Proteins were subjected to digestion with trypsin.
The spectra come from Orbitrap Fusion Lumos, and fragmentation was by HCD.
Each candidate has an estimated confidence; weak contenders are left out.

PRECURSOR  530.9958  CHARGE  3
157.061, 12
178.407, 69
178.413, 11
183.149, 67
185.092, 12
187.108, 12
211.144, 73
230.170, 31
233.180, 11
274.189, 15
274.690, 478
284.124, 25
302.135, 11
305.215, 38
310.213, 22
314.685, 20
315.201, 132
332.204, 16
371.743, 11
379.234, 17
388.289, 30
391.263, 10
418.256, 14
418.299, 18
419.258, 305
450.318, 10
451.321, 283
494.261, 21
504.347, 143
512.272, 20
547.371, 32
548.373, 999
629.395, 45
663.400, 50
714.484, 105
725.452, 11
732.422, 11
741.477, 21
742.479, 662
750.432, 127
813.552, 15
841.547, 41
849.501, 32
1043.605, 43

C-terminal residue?
K (lysine).

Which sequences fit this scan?
(+304.21)-NIPLVSDPK(+304.21)
Posterior probability: 99%
Close rivals: none

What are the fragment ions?
y1 (451.321); y2 (548.373); y2++ (274.690); y3 (663.400); y3++ (332.204); y4 (750.432); y5 (849.501); b1 (419.258); b3 (629.395); b4 (742.479); b5 (841.547); b7 (1043.605); y4-H2O (732.422); b4-NH3 (725.452); a1 (391.263); a2 (504.347); a4 (714.484); a5 (813.552); internal IP-CO (183.149); internal VS (187.108); internal IP (211.144); internal VSD-H2O (284.124); internal VSD (302.135); internal PLV (310.213); internal PLVSD (512.272); cleaved tag (305.215)

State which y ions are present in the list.
y1, y2, y3, y4 and y5.

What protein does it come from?
Peroxiredoxin-1 (PRDX1, Q06830), residues 101 to 109.

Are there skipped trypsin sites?
No site was missed.